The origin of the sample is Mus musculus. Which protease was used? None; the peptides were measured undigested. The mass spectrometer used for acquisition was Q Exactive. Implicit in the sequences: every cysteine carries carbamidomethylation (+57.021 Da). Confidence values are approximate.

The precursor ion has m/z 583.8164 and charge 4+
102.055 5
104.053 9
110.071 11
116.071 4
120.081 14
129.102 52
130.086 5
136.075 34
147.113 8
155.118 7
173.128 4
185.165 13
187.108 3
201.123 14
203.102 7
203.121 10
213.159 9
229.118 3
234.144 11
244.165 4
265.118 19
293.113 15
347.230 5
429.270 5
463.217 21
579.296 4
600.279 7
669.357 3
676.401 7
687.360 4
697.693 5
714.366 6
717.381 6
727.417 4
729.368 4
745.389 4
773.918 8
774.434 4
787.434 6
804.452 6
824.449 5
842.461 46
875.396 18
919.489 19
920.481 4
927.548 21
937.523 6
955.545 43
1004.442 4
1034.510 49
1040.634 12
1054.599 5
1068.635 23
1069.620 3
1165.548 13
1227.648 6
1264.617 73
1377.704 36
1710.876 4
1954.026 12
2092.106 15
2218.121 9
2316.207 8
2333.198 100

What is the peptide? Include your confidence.
1) IKKLEDDILVMDDQNSKLSK [99%]

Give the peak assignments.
{"Imm-E": 102.055, "Imm-M": 104.053, "y1-H2O+": 129.102, "y1-NH3+": 130.086, "y1+": 147.113, "internal-LS-CO": 173.128, "internal-LV-CO": 185.165, "internal-LS": 201.123, "internal-LV": 213.159, "internal-DI": 229.118, "y2+": 234.144, "y3+": 347.230, "y6+": 676.401, "y18+++": 697.693, "y7-NH3+": 787.434, "y7+": 804.452, "b7-H2O+": 824.449, "b7+": 842.461, "y8+": 919.489, "a8+": 927.548, "b8-H2O+": 937.523, "b8+": 955.545, "y9+": 1034.510, "a9+": 1040.634, "b9+": 1068.635, "y10+": 1165.548, "y11+": 1264.617, "y12+": 1377.704}

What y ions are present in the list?
y1, y2, y3, y6, y7, y8, y9, y10, y11, y12 and y18.